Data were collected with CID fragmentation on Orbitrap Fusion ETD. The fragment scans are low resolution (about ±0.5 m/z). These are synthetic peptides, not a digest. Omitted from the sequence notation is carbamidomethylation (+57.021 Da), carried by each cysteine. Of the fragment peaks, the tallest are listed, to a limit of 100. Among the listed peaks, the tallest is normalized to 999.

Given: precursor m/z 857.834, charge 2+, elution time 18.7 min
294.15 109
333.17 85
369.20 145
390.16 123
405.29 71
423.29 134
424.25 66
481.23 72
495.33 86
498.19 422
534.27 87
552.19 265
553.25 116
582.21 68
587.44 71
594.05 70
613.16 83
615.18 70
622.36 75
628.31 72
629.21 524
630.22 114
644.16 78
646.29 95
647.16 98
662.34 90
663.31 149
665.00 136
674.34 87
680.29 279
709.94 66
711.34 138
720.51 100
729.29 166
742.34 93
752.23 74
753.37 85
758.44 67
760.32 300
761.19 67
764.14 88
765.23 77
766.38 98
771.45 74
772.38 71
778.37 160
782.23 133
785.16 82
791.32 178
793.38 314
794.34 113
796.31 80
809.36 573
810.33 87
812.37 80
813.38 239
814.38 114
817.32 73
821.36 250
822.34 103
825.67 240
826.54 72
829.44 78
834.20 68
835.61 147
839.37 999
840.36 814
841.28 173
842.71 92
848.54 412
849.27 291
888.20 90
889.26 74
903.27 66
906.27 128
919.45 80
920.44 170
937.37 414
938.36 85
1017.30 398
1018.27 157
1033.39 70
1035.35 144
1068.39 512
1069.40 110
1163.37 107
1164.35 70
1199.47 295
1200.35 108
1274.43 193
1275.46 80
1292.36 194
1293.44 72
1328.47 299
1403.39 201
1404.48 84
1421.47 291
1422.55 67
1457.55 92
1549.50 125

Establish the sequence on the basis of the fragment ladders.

The precursor ion (m/z 857.834, charge 2+) has a neutral mass of 1713.653 Da.

y ladder as read from the C-terminus, with water plus a proton (19.018) as the base:
y2 294.15: +275.13 = a gap (could be C(+57.02) + D, or F + K/Q, or K/Q + M(+15.99), in either order)
y3 423.29: +129.14 = E
y4 552.19: +128.90 = E
y5 680.29: +128.10 = K/Q
y6 809.36: +129.07 = E
y7 937.37: +128.01 = K/Q
y8 1068.39: +131.02 = M
y9 1199.47: +131.08 = M
y10 1328.47: +129.00 = E
y11 1457.55: +129.08 = E
The gap from the last y ion to the whole peptide (MH+) is 257.11, which corresponds to a gap (could be A + W, or C(+57.02) + P, or E + K/Q, or R + T, in either order)

b series from the N-terminal end, starting value H+ (1.007):
b 647.16: +646.15 = an open gap
b 778.37: +131.21 = M
b 906.27: +127.90 = K/Q
b 1035.35: +129.08 = E
b 1163.37: +128.02 = K/Q
b 1292.36: +128.99 = E
b 1421.47: +129.11 = E
b 1549.50: +128.03 = K/Q
Last b ion to MH+ minus water: 147.15 = perhaps F, or M(+15.99)

These singly charged ions give only part of the sequence: [gap 257.11]EEMM(K/Q)E(K/Q)EE(K/Q)[gap 147.15].

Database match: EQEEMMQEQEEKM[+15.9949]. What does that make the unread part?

Gap 257.11 -> EQ (257.101)
Gap 147.15 -> M[+15.9949] (147.035)
The whole peptide comes to 1713.653 Da, against 1713.653 measured.

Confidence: 0.99
Ions assigned: 294.15 y2, 423.29 y3, 552.19 y4, 680.29 y5, 809.36 y6, 937.37 y7, 1068.39 y8, 1199.47 y9, 1328.47 y10, 665.00 y10²⁺, 1457.55 y11, 729.29 y11²⁺, 793.38 y12²⁺, 647.16 b5, 778.37 b6, 906.27 b7, 1035.35 b8, 1163.37 b9, 1292.36 b10, 1421.47 b11, 1549.50 b12, 791.32 y6-H2O, 369.20 b3-H2O, 498.19 b4-H2O, 629.21 b5-H2O, 760.32 b6-H2O, 888.20 b7-H2O, 1017.30 b8-H2O, 1274.43 b10-H2O, 1403.39 b11-H2O, 848.54 precursor-H2O²⁺, 553.25 y4 13C, 810.33 y6 13C, 938.36 y7 13C, 1069.40 y8 13C, 1164.35 b9 13C, 1200.35 y9 13C, 1293.44 b10 13C, 1422.55 b11 13C